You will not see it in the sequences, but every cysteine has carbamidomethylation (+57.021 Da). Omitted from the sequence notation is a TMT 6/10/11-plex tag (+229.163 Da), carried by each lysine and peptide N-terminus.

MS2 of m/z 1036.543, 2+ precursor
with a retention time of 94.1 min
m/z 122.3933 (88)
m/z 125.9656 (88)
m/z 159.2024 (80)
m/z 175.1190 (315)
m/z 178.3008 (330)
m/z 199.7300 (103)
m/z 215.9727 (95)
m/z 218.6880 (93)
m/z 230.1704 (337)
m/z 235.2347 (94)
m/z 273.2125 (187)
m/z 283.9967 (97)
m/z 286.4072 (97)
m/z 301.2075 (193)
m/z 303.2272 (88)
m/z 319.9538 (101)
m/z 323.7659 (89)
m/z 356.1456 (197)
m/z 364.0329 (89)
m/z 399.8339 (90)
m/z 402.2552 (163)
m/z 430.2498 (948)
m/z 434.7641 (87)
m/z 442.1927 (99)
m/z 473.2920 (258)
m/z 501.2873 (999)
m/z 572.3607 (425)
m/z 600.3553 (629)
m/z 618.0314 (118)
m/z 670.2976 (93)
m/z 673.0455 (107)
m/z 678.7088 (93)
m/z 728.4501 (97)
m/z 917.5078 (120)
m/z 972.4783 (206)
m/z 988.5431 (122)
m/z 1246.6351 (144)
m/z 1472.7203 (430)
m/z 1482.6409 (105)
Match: AEAVPEEEAAASVATLER
Posterior probability: 90%
PTMs: only the fixed ones
Elemental formula: C85[13C]4H147N22[15N]O33
Calculated monoisotopic mass: 2071.0636 Da
Intensity explained: 68%
Bond coverage: 8 of 17
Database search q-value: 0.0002
Source protein: Neurabin-2 (Ppp1r9b, Q6R891)
Protein positions: 347-364
Precursor neutral mass: 2071.071 Da
Order not fixed by the main ion series: P5-E6, A10-E17
Peak labels:
y1 175.1190
y9 917.5078
y10 988.5431
y12 1246.6351
y14 1472.7203
b1 301.2075
b2 430.2498
b3 501.2873
b4 600.3553
a1 273.2125
a2 402.2552
a3 473.2920
a4 572.3607
internal-PEE 356.1456
intact tag 230.1704

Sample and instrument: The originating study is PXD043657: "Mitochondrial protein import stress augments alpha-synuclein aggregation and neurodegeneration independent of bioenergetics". The analysed material came from Mus musculus. The sample: material: spinal cord, Triton X-100 insoluble fraction; extract: 0.5% Triton X-100 insoluble fraction. The digest was prepared with trypsin. Mass spectrometer: Orbitrap Fusion Lumos.